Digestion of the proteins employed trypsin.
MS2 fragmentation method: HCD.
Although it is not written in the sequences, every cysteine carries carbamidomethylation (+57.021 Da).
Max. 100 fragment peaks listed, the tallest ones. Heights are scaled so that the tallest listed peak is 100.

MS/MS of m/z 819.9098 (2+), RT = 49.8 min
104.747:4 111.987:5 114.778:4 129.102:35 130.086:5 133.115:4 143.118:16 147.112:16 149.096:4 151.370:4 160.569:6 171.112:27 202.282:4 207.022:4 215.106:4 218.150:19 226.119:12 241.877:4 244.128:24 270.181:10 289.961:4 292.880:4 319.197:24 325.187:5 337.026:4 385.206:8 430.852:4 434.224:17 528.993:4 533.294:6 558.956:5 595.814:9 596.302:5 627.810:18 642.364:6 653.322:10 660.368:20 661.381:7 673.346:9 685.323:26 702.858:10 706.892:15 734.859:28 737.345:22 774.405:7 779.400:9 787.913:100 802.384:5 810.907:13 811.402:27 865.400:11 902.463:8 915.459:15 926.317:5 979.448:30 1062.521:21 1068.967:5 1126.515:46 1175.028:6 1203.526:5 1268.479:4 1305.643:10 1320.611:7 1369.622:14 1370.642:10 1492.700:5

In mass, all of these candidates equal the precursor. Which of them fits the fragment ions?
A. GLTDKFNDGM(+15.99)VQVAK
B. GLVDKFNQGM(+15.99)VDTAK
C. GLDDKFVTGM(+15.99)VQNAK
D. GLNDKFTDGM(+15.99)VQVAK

Answer: B
Number of matched b and y ions: 5 for A, 21 for B, 5 for C and 5 for D.

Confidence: 0.99
Assigned peaks: 129.102 = y1-H2O+; 130.086 = y1-NH3+; 143.118 = a2+; 147.112 = y1+; 171.112 = b2+; 218.150 = y2+; 244.128 = internal DK; 270.181 = b3+; 319.197 = y3+; 385.206 = b4+; 434.224 = y4+; 533.294 = y5+; 595.814 = y11-CH4SO++; 627.810 = y11++; 642.364 = b6-H2O+; 653.322 = y12-CH4SO++; 660.368 = b6+; 673.346 = y7-CH4SO+; 685.323 = y12++; 702.858 = y13-CH4SO++; 734.859 = y13++; 737.345 = y7+; 774.405 = b7+; 787.913 = precursor-CH4SO++; 810.907 = precursor-H2O++; 811.402 = precursor-NH3++; 865.400 = y8+; 902.463 = b8+; 979.448 = y9+; 1062.521 = y10-CH4SO+; 1126.515 = y10+; 1305.643 = y12-CH4SO+; 1320.611 = b12+; 1369.622 = y12+; 1492.700 = b14+